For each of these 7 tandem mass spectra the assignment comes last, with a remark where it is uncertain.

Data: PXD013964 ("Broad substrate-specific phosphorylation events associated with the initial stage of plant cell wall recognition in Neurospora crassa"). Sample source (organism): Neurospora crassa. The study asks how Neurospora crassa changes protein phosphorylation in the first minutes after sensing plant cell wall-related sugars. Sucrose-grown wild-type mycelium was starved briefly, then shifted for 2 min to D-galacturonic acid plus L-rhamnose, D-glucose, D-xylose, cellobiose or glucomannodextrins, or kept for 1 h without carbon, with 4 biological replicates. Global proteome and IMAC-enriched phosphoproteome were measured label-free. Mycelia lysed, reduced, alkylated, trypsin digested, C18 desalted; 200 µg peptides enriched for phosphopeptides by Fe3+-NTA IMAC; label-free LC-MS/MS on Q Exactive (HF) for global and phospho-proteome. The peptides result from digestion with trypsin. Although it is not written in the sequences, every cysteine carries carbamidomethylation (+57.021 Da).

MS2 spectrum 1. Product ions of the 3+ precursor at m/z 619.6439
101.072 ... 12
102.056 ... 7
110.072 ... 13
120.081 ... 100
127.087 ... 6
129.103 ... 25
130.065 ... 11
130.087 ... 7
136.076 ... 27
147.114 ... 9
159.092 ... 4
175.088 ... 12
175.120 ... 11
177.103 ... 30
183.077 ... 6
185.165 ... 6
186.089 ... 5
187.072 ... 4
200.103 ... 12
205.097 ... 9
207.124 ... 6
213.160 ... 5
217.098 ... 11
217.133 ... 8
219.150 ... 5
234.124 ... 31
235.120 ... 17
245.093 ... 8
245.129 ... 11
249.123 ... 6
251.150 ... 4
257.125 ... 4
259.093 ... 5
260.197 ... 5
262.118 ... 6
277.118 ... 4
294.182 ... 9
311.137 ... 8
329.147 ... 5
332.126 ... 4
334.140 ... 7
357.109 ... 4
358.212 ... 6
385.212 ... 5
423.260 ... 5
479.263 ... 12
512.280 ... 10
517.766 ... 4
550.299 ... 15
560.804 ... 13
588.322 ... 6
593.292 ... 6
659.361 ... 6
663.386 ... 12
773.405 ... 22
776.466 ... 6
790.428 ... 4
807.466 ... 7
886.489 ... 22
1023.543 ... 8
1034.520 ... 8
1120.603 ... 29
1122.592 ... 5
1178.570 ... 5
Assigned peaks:
- 175.120: y1 +R
- 588.322: y4 +WLN
- 659.361: y5 +A
- 773.405: y6 +N
- 886.489: y7 +L
- 1023.543: y8 +H
- 512.280: y8 2+
- 1120.603: y9 +P
- 560.804: y9 2+
- 262.118: b2 +NF
- 245.093: b2-NH3
- 234.124: a2
- 186.089: internal NA
- 200.103: internal AQ
- 207.124: internal PH-CO
- 217.133: internal FP-CO
- 235.120: internal PH
- 245.129: internal FP
- 249.123: internal FE-CO
- 251.150: internal HL
- 277.118: internal FE
- 311.137: internal EAQ-H2O
- 329.147: internal EAQ
- 101.072: imm(Q)
- 102.056: imm(E)
- 110.072: imm(H)
- 120.081: imm(F)
- 159.092: imm(W)
Match: NFEAQFPHLNAWLNR
Chance of being right: 99%
Runners-up: none close
Protein match: Theta class glutathione S-transferase (gst-2, Q1K7N7)
Organism: Neurospora crassa
Neutral mass: 1855.910 Da

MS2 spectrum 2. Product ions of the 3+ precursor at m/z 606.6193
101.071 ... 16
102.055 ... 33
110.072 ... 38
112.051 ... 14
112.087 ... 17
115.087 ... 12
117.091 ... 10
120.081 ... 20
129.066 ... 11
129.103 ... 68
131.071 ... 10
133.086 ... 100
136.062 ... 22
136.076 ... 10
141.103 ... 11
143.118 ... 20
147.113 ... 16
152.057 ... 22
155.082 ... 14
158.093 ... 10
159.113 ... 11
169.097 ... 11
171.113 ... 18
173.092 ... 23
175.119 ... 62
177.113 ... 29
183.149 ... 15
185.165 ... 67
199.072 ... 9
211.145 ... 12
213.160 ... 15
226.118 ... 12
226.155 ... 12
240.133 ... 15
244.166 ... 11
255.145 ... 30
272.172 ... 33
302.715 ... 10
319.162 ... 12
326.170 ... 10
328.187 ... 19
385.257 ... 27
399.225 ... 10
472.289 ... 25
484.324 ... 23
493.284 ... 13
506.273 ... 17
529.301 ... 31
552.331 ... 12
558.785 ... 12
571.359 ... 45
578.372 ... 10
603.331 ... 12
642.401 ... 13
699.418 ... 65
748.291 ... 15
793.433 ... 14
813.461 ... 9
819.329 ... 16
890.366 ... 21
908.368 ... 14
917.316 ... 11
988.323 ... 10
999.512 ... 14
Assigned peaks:
- 175.119: y1 +R
- 272.172: y2 +P
- 385.257: y3 +I
- 484.324: y4 +V
- 571.359: y5 +S
- 642.401: y6 +A
- 699.418: y7 +G
- 158.093: y1-NH3
- 255.145: y2-NH3
- 199.072: b2-H2O
- 917.316: b8-H2O
- 908.368: b9-H3PO4
- 102.055: a1
- 110.072: imm(H)
- 112.087: imm(R-NH3)
Match: ESEVS[Phospho]HDAALGASVIPR
Chance of being right: 50%
Runners-up: ES[Phospho]EVSHDAALGASVIPR (45%)
Localization is not certain.
Protein match: AMP-activated protein kinase glycogen-binding domain-containing protein (NCU06247, Q7SBR0)
Organism: Neurospora crassa
Neutral mass: 1816.836 Da

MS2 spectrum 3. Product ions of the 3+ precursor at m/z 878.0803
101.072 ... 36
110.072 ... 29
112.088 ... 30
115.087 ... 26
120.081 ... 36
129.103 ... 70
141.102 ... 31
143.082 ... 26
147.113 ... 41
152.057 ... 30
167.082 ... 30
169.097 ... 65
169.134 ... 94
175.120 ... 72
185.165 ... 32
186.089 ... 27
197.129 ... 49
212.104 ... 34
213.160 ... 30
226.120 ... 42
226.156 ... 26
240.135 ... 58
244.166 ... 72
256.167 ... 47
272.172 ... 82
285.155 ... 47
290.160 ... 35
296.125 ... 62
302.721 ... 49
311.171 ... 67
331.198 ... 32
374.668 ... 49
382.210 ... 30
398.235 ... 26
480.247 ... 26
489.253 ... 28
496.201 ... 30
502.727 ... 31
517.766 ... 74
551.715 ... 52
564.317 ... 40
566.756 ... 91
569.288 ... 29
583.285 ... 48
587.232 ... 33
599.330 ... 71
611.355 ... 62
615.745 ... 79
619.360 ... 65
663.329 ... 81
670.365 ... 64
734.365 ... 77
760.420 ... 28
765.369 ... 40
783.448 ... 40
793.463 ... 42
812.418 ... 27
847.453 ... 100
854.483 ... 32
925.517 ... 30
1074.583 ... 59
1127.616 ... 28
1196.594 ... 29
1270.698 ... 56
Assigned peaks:
- 175.120: y1 +R
- 663.329: y6
- 734.365: y7 +A
- 847.453: y8 +I
- 599.330: y6-CH4SO
- 670.365: y7-CH4SO
- 783.448: y8-CH4SO
- 854.483: y9-CH4SO
- 925.517: y10-CH4SO
- 169.097: b2-H3PO4
- 112.088: imm(R-NH3)
Match: S[Phospho]VPSEPSTPVAASNPAAAAIAGVM[Oxidation]ANR
Chance of being right: 40%
Runners-up: SVPSEPST[Phospho]PVAASNPAAAAIAGVM[Oxidation]ANR (5%); SVPSEPS[Phospho]TPVAASNPAAAAIAGVM[Oxidation]ANR (5%); SVPSEPSTPVAAS[Phospho]NPAAAAIAGVM[Oxidation]ANR (5%)
Localization is not certain.
Neutral mass: 2631.219 Da

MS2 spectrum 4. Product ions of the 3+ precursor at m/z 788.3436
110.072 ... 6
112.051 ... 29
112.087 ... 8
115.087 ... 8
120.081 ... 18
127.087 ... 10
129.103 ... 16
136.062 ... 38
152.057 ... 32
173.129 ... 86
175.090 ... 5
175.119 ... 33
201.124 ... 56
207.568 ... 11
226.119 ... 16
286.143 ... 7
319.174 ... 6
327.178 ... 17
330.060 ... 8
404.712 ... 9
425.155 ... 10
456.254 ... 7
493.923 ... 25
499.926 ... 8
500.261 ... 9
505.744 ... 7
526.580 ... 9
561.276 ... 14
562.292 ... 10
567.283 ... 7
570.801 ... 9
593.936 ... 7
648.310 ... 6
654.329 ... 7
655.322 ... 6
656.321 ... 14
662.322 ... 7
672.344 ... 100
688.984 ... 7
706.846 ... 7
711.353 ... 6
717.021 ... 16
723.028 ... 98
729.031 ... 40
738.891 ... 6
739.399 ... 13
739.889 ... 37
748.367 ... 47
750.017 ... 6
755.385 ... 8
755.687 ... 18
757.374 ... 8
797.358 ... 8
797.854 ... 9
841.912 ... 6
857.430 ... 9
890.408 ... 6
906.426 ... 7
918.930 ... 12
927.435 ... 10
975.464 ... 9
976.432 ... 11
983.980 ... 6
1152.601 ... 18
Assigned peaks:
- 175.119: y1 +R
- 672.344: y7
- 201.124: b2 +SL
- 500.261: y5-H2O
- 654.329: y7-H2O
- 655.322: y7-NH3
- 755.385: y8-H3PO4
- 570.801: y12-H3PO4 2+
- 890.408: y18-H3PO4 2+
- 976.432: y20-H3PO4 2+
- 706.846: b15-H3PO4 2+
- 797.358: b16-H3PO4 2+
- 173.129: a2
- 755.687: parent-H3PO4 3+
- 226.119: internal PGA
- 112.087: imm(R-NH3)
- 797.854: b16-H3PO4 2+ isotope
Match: SLIGDS[Phospho]DGGRSASART[Phospho]PGAGSQR
Chance of being right: 40%
Runners-up: SLIGDSDGGRS[Phospho]ASART[Phospho]PGAGSQR (35%); SLIGDSDGGRSAS[Phospho]ART[Phospho]PGAGSQR (10%)
Localization is not certain.
Protein match: MIF4G domain-containing protein (NCU07868, U9WGE0)
Organism: Neurospora crassa
Neutral mass: 2362.009 Da

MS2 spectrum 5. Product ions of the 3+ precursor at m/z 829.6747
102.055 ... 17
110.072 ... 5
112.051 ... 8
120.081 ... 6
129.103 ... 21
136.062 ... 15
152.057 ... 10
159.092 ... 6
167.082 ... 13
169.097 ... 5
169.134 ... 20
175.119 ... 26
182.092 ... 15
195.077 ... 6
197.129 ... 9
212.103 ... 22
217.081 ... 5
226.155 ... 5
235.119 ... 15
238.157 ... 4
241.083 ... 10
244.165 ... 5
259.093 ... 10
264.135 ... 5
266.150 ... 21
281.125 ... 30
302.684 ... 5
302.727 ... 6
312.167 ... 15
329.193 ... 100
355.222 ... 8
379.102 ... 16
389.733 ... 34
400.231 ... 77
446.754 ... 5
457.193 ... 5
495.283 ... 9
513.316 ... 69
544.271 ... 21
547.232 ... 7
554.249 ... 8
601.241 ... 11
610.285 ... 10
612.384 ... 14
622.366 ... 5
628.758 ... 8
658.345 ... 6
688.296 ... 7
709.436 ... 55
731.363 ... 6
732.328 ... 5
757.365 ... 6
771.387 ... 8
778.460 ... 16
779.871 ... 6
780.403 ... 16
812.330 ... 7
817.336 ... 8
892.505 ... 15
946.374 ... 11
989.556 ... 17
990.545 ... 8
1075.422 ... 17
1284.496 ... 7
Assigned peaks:
- 175.119: y1 +R
- 329.193: y3 +PG
- 400.231: y4 +A
- 513.316: y5 +L
- 612.384: y6 +V
- 709.436: y7 +P
- 355.222: y7 2+
- 544.271: y10 2+ +PNS[Phospho]
- 688.296: b5
- 817.336: b6 +E
- 946.374: b7 +E
- 1075.422: b8 +E
- 312.167: y3-NH3
- 778.460: y8-H3PO4
- 389.733: y8-H3PO4 2+
- 892.505: y9-H3PO4
- 446.754: y9-H3PO4 2+
- 989.556: y10-H3PO4
- 495.283: y10-H3PO4 2+
- 169.097: internal AP
- 169.134: internal PV-CO
- 197.129: internal PV
- 212.103: internal PN
- 217.081: internal ES
- 241.083: internal EE-H2O
- 259.093: internal EE
- 379.102: internal PNS[Phospho]
- 102.055: imm(E)
- 159.092: imm(W)
Match: KWDEEEEESS[Phospho]APNS[Phospho]PVLAPGR
Chance of being right: 65%
Runners-up: KWDEEEEES[Phospho]SAPNS[Phospho]PVLAPGR (30%)
Localization is not certain.
Protein match: Eukaryotic translation initiation factor 3 subunit J (hcr-1, Q7S931)
Organism: Neurospora crassa
Neutral mass: 2486.002 Da

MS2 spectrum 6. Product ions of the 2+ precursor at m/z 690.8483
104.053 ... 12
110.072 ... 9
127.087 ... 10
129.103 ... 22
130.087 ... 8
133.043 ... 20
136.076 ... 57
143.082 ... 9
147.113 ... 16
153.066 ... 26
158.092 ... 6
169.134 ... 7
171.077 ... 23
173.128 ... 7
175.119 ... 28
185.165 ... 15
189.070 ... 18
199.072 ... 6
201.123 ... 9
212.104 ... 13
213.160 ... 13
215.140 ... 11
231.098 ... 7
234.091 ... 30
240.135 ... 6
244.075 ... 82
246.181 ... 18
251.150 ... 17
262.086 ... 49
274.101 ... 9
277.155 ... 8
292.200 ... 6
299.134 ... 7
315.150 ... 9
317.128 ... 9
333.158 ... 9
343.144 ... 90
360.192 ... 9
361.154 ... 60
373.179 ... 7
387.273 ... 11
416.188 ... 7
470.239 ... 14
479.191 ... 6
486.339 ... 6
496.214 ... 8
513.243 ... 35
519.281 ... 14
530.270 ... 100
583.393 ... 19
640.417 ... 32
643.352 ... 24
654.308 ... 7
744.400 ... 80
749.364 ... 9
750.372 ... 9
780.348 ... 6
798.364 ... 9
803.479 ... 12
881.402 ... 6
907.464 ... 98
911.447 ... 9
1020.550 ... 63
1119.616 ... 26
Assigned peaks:
- 175.119: y1 +R
- 530.270: y5
- 643.352: y6 +I
- 744.400: y7 +T
- 907.464: y8 +Y
- 1020.550: y9 +L
- 1119.616: y10 +V
- 262.086: b2 +CT
- 361.154: b3 +V
- 158.092: y1-NH3
- 416.188: y4-NH3
- 513.243: y5-NH3
- 244.075: b2-H2O
- 343.144: b3-H2O
- 133.043: a1
- 234.091: a2
- 333.158: a3
- 173.128: internal TV-CO
- 185.165: internal VL-CO
- 201.123: internal TV
- 212.104: internal PN
- 213.160: internal VL
- 215.140: internal TI
- 277.155: internal LY
- 299.134: internal PNS
- 136.076: imm(Y)
Match: CTVLYTIPNSGR
Chance of being right: 99%
Runners-up: none close
Protein match: Probable endonuclease LCL3 (NCU02134, Q7SE42)
Organism: Neurospora crassa
Neutral mass: 1379.682 Da

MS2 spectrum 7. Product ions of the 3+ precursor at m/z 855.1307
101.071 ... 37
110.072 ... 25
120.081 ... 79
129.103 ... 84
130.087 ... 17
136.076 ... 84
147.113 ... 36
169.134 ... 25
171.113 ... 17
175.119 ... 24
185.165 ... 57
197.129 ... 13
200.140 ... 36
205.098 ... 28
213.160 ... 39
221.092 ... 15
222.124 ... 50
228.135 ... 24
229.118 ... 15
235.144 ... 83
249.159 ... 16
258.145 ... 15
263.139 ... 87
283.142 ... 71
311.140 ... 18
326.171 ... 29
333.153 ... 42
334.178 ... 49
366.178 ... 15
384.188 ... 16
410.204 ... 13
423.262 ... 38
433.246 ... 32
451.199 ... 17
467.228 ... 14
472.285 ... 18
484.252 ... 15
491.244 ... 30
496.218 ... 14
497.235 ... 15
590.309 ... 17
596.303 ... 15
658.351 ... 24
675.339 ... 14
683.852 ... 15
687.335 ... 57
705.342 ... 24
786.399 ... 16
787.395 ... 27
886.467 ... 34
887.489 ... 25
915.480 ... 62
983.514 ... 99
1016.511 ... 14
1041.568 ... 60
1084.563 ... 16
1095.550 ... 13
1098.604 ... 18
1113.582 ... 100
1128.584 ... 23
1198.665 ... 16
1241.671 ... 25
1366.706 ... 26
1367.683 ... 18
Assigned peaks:
- 175.119: y1 +R
- 472.285: y4 +TPV
- 658.351: y6 +GE
- 787.395: y7 +E
- 886.467: y8 +V
- 983.514: y9 +P
- 1084.563: y10 +T
- 1366.706: y13 +PGQ
- 683.852: y13 2+
- 213.160: b2 +LV
- 228.135: y4-NH3 2+
- 675.339: y13-NH3 2+
- 185.165: a2
- 283.142: internal PGQ
- 326.171: internal PVE
- 384.188: internal PGQT
- 687.335: internal PPYTLD
- 101.071: imm(Q)
- 136.076: imm(Y)
Match: LVAKPPYTLDVPGQTPVEGETPVR
Chance of being right: 90%
Runners-up: none close
Protein match: Acyl-CoA synthetase (NCU04380, Q7RZ92)
Organism: Neurospora crassa
Neutral mass: 2562.370 Da